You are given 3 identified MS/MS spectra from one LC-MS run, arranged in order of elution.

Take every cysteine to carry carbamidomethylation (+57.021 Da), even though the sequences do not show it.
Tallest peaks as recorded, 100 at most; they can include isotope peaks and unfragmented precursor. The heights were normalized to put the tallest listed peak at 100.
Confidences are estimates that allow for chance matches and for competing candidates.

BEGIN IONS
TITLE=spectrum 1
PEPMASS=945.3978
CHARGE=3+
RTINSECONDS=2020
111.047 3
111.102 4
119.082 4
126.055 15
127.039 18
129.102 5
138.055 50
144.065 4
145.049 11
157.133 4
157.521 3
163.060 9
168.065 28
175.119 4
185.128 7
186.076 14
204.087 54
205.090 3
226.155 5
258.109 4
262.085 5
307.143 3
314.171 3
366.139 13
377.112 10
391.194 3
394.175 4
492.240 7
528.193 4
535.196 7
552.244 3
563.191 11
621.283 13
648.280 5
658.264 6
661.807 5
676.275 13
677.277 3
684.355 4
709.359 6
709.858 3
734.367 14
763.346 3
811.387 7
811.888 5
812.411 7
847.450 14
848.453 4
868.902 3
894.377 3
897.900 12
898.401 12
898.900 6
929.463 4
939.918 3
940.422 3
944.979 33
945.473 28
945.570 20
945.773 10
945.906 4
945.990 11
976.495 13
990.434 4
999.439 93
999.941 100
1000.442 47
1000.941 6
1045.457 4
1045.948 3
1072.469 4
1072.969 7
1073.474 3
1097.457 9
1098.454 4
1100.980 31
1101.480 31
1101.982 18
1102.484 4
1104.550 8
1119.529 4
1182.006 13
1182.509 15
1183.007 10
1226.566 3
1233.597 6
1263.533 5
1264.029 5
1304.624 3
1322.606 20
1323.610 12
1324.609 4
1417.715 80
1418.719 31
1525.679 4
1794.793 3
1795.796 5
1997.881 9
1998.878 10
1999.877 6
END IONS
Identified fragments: {"129.10": "y1-18", "138.06": "ox HexNAc fragment", "144.07": "ox HexNAc fragment", "168.07": "ox HexNAc-2H2O", "186.08": "ox HexNAc-H2O", "204.09": "ox HexNAc", "205.09": "ox HexNAc iso1", "226.16": "internal PK", "262.09": "b2", "307.14": "y2", "366.14": "ox HexHexNAc", "377.11": "b3", "394.18": "y3", "528.19": "ox Hex2HexNAc", "535.20": "a4", "552.24": "y5", "563.19": "b4", "648.28": "a5", "658.26": "b5-18", "676.28": "b5", "677.28": "b5 iso1", "894.38": "y8", "897.90": "Y0^2", "898.40": "Y0^2 iso1", "898.90": "Y0^2 iso2", "999.44": "Y1^2", "999.94": "Y1^2 iso1", "1000.44": "Y1^2 iso2", "1000.94": "Y1^2 iso3", "1072.47": "Y1+Fuc^2", "1072.97": "Y1+Fuc^2 iso1", "1073.47": "Y1+Fuc^2 iso2", "1100.98": "Y2^2", "1101.48": "Y2^2 iso1", "1101.98": "Y2^2 iso2", "1102.48": "Y2^2 iso3", "1119.53": "y10", "1182.01": "Y3^2", "1182.51": "Y3^2 iso1", "1183.01": "Y3^2 iso2", "1794.79": "Y0", "1795.80": "Y0 iso1", "1997.88": "Y1", "1998.88": "Y1 iso1", "1999.88": "Y1 iso2"}
Possible peptides:
* TCDWLPKPN(+1038.38)MSASCK selected as M+1, probability 90%
Chemical formula: C115H185N23O53S3
Monoisotopic mass: 2832.1650 Da
Residues whose order the peaks leave open: T1-C2, P6-K7, P8-M10, S11-A12, C14-K15

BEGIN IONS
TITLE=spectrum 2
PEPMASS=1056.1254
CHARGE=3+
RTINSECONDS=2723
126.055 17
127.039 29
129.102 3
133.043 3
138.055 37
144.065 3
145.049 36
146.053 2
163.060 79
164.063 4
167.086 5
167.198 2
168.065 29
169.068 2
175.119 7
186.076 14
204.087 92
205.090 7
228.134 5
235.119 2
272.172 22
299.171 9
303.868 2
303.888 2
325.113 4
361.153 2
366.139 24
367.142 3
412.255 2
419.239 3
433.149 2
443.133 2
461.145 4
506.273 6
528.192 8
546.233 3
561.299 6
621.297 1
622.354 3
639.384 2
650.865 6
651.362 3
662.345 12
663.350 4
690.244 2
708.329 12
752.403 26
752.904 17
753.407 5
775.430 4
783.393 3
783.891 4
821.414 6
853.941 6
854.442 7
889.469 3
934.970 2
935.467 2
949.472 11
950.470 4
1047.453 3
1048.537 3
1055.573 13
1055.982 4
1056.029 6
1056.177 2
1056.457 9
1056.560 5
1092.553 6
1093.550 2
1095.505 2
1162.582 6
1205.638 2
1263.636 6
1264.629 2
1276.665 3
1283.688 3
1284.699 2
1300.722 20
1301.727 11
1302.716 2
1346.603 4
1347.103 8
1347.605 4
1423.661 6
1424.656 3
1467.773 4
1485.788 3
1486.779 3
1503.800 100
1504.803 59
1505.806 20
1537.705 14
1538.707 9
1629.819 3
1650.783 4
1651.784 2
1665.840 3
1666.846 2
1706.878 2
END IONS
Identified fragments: {"138.06": "ox HexNAc fragment", "144.07": "ox HexNAc fragment", "168.07": "ox HexNAc-2H2O", "169.07": "ox HexNAc-2H2O iso1", "175.12": "y1", "186.08": "ox HexNAc-H2O", "204.09": "ox HexNAc", "205.09": "ox HexNAc iso1", "228.13": "b2", "299.17": "b3", "366.14": "ox HexHexNAc", "367.14": "ox HexHexNAc iso1", "412.26": "b4", "528.19": "ox Hex2HexNAc", "561.30": "y5", "622.35": "b6-17", "639.38": "b6", "650.87": "Y0^2", "651.36": "Y0^2 iso1", "662.35": "y6", "663.35": "y6 iso1", "752.40": "Y1^2", "752.90": "Y1^2 iso1", "753.41": "Y1^2 iso2", "775.43": "y7", "853.94": "Y2^2", "854.44": "Y2^2 iso1", "889.47": "y8", "934.97": "Y3^2", "935.47": "Y3^2 iso1", "1300.72": "Y0", "1301.73": "Y0 iso1", "1503.80": "Y1", "1504.80": "Y1 iso1", "1505.81": "Y1 iso2", "1706.88": "Y2"}
Possible peptides:
* LNAIN(+1864.63)ITSALDR selected as M+1, probability 90%
Chemical formula: C125H213N19O74
Monoisotopic mass: 3164.3488 Da
Residues whose order the peaks leave open: L1-N2, S8-D11

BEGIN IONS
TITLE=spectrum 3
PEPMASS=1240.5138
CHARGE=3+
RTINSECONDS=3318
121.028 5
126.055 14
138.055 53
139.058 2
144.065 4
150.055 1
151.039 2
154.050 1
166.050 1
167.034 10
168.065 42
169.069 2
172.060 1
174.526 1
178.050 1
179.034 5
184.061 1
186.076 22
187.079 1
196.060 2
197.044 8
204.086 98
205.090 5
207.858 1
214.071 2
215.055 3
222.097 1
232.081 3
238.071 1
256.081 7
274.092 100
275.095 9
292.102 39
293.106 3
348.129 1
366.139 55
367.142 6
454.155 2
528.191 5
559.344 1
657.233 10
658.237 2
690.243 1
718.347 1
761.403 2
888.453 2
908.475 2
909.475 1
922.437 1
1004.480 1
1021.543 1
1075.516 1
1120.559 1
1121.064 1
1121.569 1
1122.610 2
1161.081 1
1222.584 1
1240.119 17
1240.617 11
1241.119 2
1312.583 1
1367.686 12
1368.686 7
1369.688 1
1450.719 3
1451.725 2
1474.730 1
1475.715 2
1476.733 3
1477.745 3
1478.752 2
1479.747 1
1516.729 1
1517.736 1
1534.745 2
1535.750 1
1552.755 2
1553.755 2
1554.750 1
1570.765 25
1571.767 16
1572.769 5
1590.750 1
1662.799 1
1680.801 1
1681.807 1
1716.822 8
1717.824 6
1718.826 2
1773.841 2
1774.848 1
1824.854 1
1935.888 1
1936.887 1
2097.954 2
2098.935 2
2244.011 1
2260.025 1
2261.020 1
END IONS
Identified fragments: {"138.06": "ox HexNAc fragment", "139.06": "ox HexNAc fragment iso1", "144.07": "ox HexNAc fragment", "168.07": "ox HexNAc-2H2O", "169.07": "ox HexNAc-2H2O iso1", "186.08": "ox HexNAc-H2O", "187.08": "ox HexNAc-H2O iso1", "204.09": "ox HexNAc", "205.09": "ox HexNAc iso1", "274.09": "ox NeuAc-H2O", "275.10": "ox NeuAc-H2O iso1", "292.10": "ox NeuAc", "293.11": "ox NeuAc iso1", "366.14": "ox HexHexNAc", "367.14": "ox HexHexNAc iso1", "528.19": "ox Hex2HexNAc", "559.34": "y5", "657.23": "ox HexHexNAcNeuAc", "658.24": "ox HexHexNAcNeuAc iso1", "761.40": "y7", "908.48": "y8", "909.48": "y8 iso1", "1004.48": "b9-17", "1122.61": "y10", "1367.69": "Y0", "1368.69": "Y0 iso1", "1369.69": "Y0 iso2", "1570.77": "Y1", "1571.77": "Y1 iso1", "1572.77": "Y1 iso2", "1716.82": "Y1+Fuc", "1717.82": "Y1+Fuc iso1", "1718.83": "Y1+Fuc iso2", "1773.84": "Y2", "1774.85": "Y2 iso1", "1935.89": "Y3", "1936.89": "Y3 iso1", "2097.95": "Y4", "2260.03": "Y5", "2261.02": "Y5 iso1"}
Possible peptides:
* N(+2350.83)MTLFSDLVAEK selected as M+1, probability 90%
Chemical formula: C150H244N20O85S
Monoisotopic mass: 3717.5106 Da
Residues whose order the peaks leave open: N1-M2, T3-L4, S6-D7, L8-K12

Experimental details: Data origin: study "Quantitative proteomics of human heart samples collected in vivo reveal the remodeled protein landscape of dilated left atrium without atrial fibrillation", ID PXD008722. The biological material was derived from Homo sapiens. The digest was prepared with trypsin. Instrument used: Q Exactive. Fragmentation used: HCD.